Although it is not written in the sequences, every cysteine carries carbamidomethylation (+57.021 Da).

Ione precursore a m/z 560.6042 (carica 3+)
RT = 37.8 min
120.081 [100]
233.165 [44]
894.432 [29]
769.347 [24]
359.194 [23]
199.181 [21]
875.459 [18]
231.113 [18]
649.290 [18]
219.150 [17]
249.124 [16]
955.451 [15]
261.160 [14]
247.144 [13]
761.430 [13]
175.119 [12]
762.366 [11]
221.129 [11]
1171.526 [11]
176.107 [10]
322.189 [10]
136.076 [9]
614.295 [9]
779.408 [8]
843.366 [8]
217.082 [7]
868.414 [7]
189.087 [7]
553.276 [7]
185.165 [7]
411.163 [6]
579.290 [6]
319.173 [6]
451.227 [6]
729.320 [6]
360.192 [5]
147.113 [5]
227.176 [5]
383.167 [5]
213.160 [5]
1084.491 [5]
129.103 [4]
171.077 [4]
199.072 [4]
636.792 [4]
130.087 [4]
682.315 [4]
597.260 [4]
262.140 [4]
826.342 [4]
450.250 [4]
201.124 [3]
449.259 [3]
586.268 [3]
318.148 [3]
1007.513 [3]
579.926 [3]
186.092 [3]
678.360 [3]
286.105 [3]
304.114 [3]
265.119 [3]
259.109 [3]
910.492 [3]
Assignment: FLFTSESVSEGHPDK
Estimated confidence: 0.99
Mods: none | Neutral mass: 1678.791 Da | Residues whose order the peaks leave open: F1-L2, G11-H12
Fragment assignments: imm F (120.081), y1-H2O (129.103), y1-NH3 (130.087), y1 (147.113), int. TS-H2O (171.077), int. TS (189.087), int. SE-H2O (199.072), int. SE (217.082), int. FT-CO (221.129), int. FT-H2O (231.113), a2 (233.165), int. FT (249.124), b2 (261.160), y2 (262.140), int. SES-H2O (286.105), int. SES (304.114), y3 (359.194), int. SEGH (411.163), y5 (553.276), y11^2+ (586.268), y12^2+ (636.792), y6 (682.315), y7 (769.347), y8 (868.414), y9 (955.451), y10 (1084.491), y11 (1171.526)

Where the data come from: Proteins were proteolysed with trypsin. Ion dissociation was performed by HCD.